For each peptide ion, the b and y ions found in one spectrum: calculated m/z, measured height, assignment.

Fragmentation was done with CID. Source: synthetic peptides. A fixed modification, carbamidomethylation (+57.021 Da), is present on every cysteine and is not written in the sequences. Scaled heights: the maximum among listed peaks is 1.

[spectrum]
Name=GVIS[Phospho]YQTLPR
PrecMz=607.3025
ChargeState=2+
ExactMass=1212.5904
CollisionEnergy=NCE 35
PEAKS
peak_mz 175.1190; int 0.030; id y1
peak_mz 270.1812; int 0.040; id b3
peak_mz 272.1717; int 1.000; id y2
peak_mz 385.2558; int 0.290; id y3
peak_mz 389.2163; int 0.060; id y6²⁺
peak_mz 437.1796; int 0.010; id b4
peak_mz 486.3035; int 0.330; id y4
peak_mz 529.2575; int 0.650; id y8²⁺
peak_mz 578.7917; int 0.040; id y9²⁺
peak_mz 600.2429; int 0.010; id b5
peak_mz 614.3621; int 0.260; id y5
peak_mz 728.3015; int 0.090; id b6
peak_mz 777.4254; int 0.080; id y6
peak_mz 829.3492; int 0.100; id b7
peak_mz 942.4332; int 0.340; id b8
peak_mz 944.4237; int 0.230; id y7
peak_mz 1057.5078; int 0.040; id y8

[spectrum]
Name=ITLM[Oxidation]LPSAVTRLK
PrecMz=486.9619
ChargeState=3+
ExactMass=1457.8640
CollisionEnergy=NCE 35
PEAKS
peak_mz 215.1390; int 0.080; id b2
peak_mz 416.2980; int 0.190; id y3
peak_mz 436.2716; int 0.050; id y8²⁺
peak_mz 475.2585; int 0.040; id b4
peak_mz 492.8137; int 0.020; id y9²⁺
peak_mz 517.3456; int 0.020; id y4
peak_mz 566.3314; int 0.190; id y10²⁺
peak_mz 622.8734; int 1.000; id y11²⁺
peak_mz 673.3972; int 0.470; id y12²⁺
peak_mz 871.5359; int 0.010; id y8

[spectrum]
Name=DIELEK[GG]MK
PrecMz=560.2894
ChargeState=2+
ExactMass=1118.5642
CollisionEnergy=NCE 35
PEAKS
peak_mz 229.1183; int 0.400; id b2
peak_mz 278.1533; int 0.120; id y2
peak_mz 358.1609; int 0.440; id b3
peak_mz 421.7163; int 0.010; id b6²⁺
peak_mz 446.2339; int 0.270; id y6²⁺
peak_mz 471.2449; int 0.250; id b4
peak_mz 487.2366; int 0.050; id b7²⁺
peak_mz 502.7759; int 0.250; id y7²⁺
peak_mz 520.2912; int 0.440; id y3
peak_mz 600.2875; int 0.140; id b5
peak_mz 649.3338; int 0.680; id y4
peak_mz 762.4178; int 0.800; id y5
peak_mz 842.4254; int 0.090; id b6
peak_mz 891.4604; int 1.000; id y6
peak_mz 973.4659; int 0.170; id b7

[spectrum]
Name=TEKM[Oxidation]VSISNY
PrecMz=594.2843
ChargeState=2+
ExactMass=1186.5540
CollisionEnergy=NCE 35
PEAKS
peak_mz 182.0812; int 0.080; id y1
peak_mz 231.0975; int 0.100; id b2
peak_mz 296.1241; int 0.140; id y2
peak_mz 303.1518; int 0.020; id b5²⁺
peak_mz 346.6678; int 0.030; id b6²⁺
peak_mz 359.1925; int 0.130; id b3
peak_mz 383.1561; int 0.490; id y3
peak_mz 403.2098; int 0.100; id b7²⁺
peak_mz 446.7259; int 0.130; id b8²⁺
peak_mz 479.2391; int 0.100; id y8²⁺
peak_mz 496.2402; int 0.170; id y4
peak_mz 503.7473; int 0.900; id b9²⁺
peak_mz 506.2279; int 0.100; id b4
peak_mz 543.7604; int 0.060; id y9²⁺
peak_mz 583.2722; int 0.430; id y5
peak_mz 605.2963; int 0.410; id b5
peak_mz 682.3406; int 0.060; id y6
peak_mz 692.3284; int 0.210; id b6
peak_mz 805.4124; int 1.000; id b7
peak_mz 829.3760; int 0.140; id y7
peak_mz 892.4445; int 0.270; id b8
peak_mz 957.4710; int 0.270; id y8
peak_mz 1006.4874; int 0.140; id b9

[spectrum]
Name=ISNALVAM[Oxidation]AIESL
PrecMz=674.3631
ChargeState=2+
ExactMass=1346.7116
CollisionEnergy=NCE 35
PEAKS
peak_mz 219.1339; int 0.060; id y2
peak_mz 348.1765; int 0.070; id y3
peak_mz 386.2034; int 0.050; id b4
peak_mz 461.2606; int 0.050; id y4
peak_mz 499.2875; int 0.160; id b5
peak_mz 532.2977; int 0.170; id y5
peak_mz 598.3559; int 0.740; id b6
peak_mz 750.3702; int 1.000; id y7
peak_mz 816.4284; int 0.140; id b8
peak_mz 849.4387; int 0.230; id y8
peak_mz 887.4655; int 0.070; id b9
peak_mz 962.5227; int 0.050; id y9
peak_mz 1000.5496; int 0.220; id b10
peak_mz 1033.5598; int 0.020; id y10
peak_mz 1129.5922; int 0.210; id b11
peak_mz 1216.6241; int 0.050; id b12